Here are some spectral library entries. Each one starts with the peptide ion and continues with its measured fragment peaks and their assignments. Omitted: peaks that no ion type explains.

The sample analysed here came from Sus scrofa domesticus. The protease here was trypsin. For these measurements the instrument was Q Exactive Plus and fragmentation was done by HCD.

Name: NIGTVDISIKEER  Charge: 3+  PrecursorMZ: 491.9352
200.139 [1000] [a2+]
761.414 [400] [y6+]
623.835 [321] [y11++]
989.525 [286] [y8+]
304.161 [217] [y2+]
183.113 [210] [internal-TV-H2O]
175.119 [179] [y1+]
561.300 [158] [y4+]
874.494 [152] [y7+]
228.134 [141] [b2+]
159.076 [135] [internal-GT]
373.172 [111] [internal-GTVD]
674.379 [93] [y5+]
544.799 [85] [y9++]
495.264 [84] [y8++]
1088.590 [77] [y9+]
433.204 [73] [y3+]
173.129 [63] [internal-TV-CO]
437.752 [59] [y7++]
131.082 [56] [internal-GT-CO]
201.123 [51] [internal-TV]
316.150 [50] [internal-TVD]
102.055 [49] [Imm-E]
544.273 [46] [y4-NH3+]
595.322 [41] [y10++]
211.108 [37] [b2-NH3+]
Probability correct: 99%